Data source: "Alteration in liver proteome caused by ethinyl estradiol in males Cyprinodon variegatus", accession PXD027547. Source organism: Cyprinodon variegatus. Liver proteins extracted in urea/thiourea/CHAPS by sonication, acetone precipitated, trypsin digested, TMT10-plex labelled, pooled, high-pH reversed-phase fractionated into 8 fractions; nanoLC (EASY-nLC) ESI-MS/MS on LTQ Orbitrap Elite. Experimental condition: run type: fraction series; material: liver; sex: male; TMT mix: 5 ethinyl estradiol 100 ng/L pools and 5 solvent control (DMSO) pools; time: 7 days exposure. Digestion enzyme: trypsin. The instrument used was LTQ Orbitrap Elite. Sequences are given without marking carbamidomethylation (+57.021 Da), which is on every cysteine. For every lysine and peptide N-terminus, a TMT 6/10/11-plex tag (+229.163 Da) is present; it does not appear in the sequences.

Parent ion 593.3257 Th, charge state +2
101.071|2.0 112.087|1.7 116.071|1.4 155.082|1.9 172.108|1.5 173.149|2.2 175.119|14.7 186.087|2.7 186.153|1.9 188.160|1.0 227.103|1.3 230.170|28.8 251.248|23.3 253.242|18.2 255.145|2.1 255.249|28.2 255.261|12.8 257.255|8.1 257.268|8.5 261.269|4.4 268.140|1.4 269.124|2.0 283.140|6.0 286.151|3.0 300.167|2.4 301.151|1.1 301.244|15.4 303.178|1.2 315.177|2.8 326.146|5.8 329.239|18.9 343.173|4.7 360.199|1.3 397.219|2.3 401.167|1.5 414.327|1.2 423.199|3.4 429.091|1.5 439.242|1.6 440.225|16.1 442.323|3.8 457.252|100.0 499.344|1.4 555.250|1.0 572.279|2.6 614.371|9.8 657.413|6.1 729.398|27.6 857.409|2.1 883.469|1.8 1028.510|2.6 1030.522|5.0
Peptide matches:
1) VIGDDPGQR - 0.99
Calculated mass: 1184.6352 Da
Mass error: +1.4 ppm
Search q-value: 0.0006
From protein: D-glutamate cyclase (A0A3Q2EJY0)
Species: Cyprinodon variegatus
Order not fixed by the main ion series: none
Peaks accounted for:
101.071: immonium Q
112.087: immonium R-NH3
155.082: internal PG
175.119: y1
186.087: internal GQ
230.170: whole tag
283.140: internal PGQ
286.151: y2-NH3
301.244: a1
303.178: y2
329.239: b1
343.173: y3-NH3
360.199: y3
401.167: internal IGDD
414.327: a2
439.242: y4-H2O
440.225: y4-NH3
442.323: b2
457.252: y4
499.344: b3
555.250: y5-NH3
572.279: y5
614.371: b4
729.398: b5
857.409: y8
883.469: b7